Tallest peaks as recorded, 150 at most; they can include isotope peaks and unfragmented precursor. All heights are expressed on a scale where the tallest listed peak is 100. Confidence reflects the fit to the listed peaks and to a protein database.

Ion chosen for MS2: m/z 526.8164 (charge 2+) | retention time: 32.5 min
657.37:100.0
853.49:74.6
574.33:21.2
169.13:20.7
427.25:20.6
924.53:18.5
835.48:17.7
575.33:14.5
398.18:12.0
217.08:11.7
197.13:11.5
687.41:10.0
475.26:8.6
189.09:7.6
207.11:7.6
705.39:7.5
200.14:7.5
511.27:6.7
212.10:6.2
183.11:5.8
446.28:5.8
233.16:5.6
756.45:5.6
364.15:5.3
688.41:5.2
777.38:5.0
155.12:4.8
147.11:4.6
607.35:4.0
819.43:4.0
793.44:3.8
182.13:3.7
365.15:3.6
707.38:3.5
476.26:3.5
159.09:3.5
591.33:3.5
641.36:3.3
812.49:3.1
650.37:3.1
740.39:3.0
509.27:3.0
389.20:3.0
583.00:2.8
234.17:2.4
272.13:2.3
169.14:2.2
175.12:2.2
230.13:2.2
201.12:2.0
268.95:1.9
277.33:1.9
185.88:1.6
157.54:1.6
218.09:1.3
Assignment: KAPVPNWLK
Reliability: near certain, 99%
PTMs: none; Formula: C51H81N13O11; Precursor error: +0.4 ppm; Matched intensity: 57%; Backbone bonds with an ion: 6 of 8; Precursor neutral mass: 1051.618 Da; Order taken from the database: P3-V4, P5-N6
Matched peaks:
ion	m/z
y1	147.11
y3	446.28
y5	657.37
y7	853.49
y7^2+	427.25
y8	924.53
b2	200.14
b6	607.35
b7	793.44
b2-H2O	182.13
b2-NH3	183.11
internal PV	197.13
internal PN	212.10
internal PNW	398.18
internal PNWL	511.27
imm W	159.09
Likely co-fragmented peptide: SEFIVSVNR, charge 2, m/z 525.78; its peaks: y1 175.12, b2 217.08, b3 364.15, y4 475.26, y5 574.33, y6 687.41

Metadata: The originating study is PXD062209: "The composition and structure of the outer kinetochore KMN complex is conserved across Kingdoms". This one is from Arabidopsis thaliana. Conditions of this sample: material: cell suspension culture; extract: GSrhino affinity purification, on-bead digest. Digestion: trypsin. The measurements were made on Q Exactive.